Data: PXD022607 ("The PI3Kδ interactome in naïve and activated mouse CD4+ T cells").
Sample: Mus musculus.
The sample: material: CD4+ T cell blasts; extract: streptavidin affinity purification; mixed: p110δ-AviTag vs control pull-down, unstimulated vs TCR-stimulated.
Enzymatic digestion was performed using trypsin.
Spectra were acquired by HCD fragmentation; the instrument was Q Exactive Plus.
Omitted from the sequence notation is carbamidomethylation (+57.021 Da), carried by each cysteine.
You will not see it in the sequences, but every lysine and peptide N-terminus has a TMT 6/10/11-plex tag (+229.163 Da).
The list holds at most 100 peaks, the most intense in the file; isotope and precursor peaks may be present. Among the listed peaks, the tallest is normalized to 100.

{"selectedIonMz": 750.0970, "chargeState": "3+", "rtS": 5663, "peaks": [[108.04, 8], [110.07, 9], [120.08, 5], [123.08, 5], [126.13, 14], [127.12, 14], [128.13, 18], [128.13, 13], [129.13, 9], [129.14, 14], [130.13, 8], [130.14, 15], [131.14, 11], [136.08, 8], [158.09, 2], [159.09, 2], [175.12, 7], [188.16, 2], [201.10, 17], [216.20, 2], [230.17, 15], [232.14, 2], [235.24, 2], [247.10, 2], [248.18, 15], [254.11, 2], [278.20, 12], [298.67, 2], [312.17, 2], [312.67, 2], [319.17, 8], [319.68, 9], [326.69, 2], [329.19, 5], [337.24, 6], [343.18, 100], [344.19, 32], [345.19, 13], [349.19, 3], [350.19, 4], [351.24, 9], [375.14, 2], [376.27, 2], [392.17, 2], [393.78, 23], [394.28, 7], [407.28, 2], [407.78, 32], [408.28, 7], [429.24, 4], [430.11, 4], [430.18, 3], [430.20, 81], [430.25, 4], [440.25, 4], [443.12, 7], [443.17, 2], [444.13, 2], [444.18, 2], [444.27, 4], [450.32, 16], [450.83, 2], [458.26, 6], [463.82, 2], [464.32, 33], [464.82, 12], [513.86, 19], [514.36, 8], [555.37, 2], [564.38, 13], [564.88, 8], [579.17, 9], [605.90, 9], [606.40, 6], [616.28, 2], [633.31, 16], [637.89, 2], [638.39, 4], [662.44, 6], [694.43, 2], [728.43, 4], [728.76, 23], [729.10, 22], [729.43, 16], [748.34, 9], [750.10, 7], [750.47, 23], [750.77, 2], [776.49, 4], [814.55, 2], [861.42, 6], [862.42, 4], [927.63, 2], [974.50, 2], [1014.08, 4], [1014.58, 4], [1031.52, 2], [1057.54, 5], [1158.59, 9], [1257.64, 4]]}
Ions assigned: {"175.12": "y1", "232.14": "y2", "392.17": "y3", "633.31": "y5", "748.34": "y6", "861.42": "y7", "974.50": "y8", "351.24": "b2++", "814.55": "b3", "407.78": "b3++", "927.63": "b4", "464.32": "b4++", "513.86": "b5++", "564.38": "b6++", "637.89": "b7++", "694.43": "b8++", "158.09": "y1-NH3", "375.14": "y3-NH3", "616.28": "y5-NH3", "1057.54": "y9-CH4SO", "1158.59": "y10-CH4SO", "555.37": "b6-H2O++", "728.76": "parent-CH4SO+++", "230.17": "intact tag", "126.13": "reporter", "127.12": "reporter", "128.13": "reporter", "128.13": "reporter", "129.13": "reporter", "129.14": "reporter", "130.13": "reporter", "130.14": "reporter", "131.14": "reporter", "408.28": "b3++ 13C", "464.82": "b4++ 13C", "514.36": "b5++ 13C", "564.88": "b6++ 13C", "729.10": "parent-CH4SO+++ 13C", "729.43": "parent-CH4SO+++ 13C2", "862.42": "y7 13C"}
Matches:
1. KNLLVTM(ox)LIDQLCGR (prob. 99%)
Mods: oxidation on M7 | Error: -7.0 ppm | Share of listed intensity explained: 43% | Cleavages seen: 12 of 14 | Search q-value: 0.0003 | Protein: Acetyl-CoA carboxylase 1 (Acaca, Q5SWU9) | Location: 1036-1050 | Taxon: Mus musculus | Neutral mass: 2247.269 Da